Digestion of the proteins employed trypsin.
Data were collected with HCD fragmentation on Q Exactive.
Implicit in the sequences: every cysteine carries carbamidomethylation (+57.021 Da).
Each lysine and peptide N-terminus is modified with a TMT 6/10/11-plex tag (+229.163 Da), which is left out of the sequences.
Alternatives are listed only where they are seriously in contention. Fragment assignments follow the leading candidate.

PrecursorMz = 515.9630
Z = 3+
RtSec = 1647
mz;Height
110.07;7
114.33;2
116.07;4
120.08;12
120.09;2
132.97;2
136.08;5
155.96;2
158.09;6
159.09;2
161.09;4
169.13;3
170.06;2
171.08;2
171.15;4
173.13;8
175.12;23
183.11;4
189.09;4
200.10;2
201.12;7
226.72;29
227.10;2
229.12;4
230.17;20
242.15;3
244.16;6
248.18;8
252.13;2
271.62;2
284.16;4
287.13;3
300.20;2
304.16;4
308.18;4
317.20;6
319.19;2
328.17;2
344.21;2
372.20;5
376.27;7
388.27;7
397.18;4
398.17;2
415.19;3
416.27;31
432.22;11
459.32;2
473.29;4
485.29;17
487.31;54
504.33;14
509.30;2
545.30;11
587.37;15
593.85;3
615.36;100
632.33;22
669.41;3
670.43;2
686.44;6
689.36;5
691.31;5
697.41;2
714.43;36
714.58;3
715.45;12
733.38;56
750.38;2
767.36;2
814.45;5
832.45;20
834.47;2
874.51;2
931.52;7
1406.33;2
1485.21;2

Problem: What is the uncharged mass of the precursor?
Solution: Applying (m/z − 1.00728) × 3 yields 1544.867 Da.

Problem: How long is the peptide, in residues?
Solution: Peptide length = 12 residues.

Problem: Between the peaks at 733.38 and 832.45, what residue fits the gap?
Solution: The spacing of 99.07 matches valine (V), whose residue mass is 99.07.

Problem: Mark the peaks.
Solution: y1 175.12; y2 304.16; y3 432.22; y4 545.30; y5 632.33; y6 733.38; y7 832.45; y8 931.52; b1 317.20; b2 416.27; b3 487.31; b4 615.36; b5 714.43; y1-NH3 158.09; y2-NH3 287.13; y3-NH3 415.19; y7-H2O 814.45; b5-NH3 697.41; a2 388.27; a4 587.37; a5 686.44; int(TS-CO) 161.09; int(TS-H2O) 171.08; int(VT-CO) 173.13; int(VT-H2O) 183.11; int(TS) 189.09; int(AQ) 200.10; int(VT) 201.12; int(LQ) 242.15; int(VVT) 300.20; tag ion 230.17; b5+i 715.45

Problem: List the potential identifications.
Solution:
1) SVAQVVTSLQER (0.99)

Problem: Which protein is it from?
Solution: ATP synthase subunit alpha, chloroplastic (atpA, P56757), residues 205 to 216.

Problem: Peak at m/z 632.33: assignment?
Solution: m/z: 632.33 | Ion: y5 | Description: the last 5 residues (SLQER), charge 1+